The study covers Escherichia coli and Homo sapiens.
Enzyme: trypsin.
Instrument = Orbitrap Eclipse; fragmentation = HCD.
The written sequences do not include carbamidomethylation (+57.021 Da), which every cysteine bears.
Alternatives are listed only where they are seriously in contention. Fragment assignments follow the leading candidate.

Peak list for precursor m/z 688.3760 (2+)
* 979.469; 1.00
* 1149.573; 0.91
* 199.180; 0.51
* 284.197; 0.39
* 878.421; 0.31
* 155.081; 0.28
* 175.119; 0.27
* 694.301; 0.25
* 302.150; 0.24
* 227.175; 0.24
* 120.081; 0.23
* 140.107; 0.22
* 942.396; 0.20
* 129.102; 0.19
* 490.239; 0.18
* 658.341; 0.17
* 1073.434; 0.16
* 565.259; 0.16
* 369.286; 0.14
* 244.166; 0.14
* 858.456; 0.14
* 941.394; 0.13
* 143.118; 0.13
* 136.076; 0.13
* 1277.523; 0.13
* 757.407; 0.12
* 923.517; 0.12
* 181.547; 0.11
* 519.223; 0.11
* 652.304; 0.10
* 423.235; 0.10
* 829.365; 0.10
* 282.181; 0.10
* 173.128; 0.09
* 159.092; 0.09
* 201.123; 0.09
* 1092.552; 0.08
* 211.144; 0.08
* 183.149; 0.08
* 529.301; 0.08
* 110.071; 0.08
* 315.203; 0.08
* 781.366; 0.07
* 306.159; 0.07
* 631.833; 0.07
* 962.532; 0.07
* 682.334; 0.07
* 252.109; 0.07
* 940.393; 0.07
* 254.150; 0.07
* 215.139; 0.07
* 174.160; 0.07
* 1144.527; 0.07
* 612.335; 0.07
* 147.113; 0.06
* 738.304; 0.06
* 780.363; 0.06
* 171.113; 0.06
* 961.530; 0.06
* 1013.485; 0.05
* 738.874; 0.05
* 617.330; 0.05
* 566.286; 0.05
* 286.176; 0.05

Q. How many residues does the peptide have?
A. Residue count: 11.

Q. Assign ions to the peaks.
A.
| m/z | ion |
|---|---|
| 143.118 | internal LG-CO |
| 171.113 | internal LG |
| 175.119 | y1 |
| 199.180 | a2 |
| 215.139 | internal IT |
| 227.175 | b2 |
| 284.197 | b3 |
| 286.176 | internal TK[Propionyl] |
| 306.159 | y2 |
| 490.239 | y7++ |
| 565.259 | y4 |
| 566.286 | y9-H2O++ |
| 631.833 | y10++ |
| 694.301 | y5 |
| 878.421 | y6 |
| 979.469 | y7 |
| 1092.552 | y8 |
| 1149.573 | y9 |

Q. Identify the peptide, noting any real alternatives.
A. LLGITK[Propionyl]ECVMR [90%]

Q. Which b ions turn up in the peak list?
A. b2 and b3.

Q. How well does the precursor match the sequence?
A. The calculated m/z comes out at 688.3754, for an error of +0.8 ppm.

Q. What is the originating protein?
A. Talin-1 (TLN1, Q9Y490, Homo sapiens), residues 329 to 339.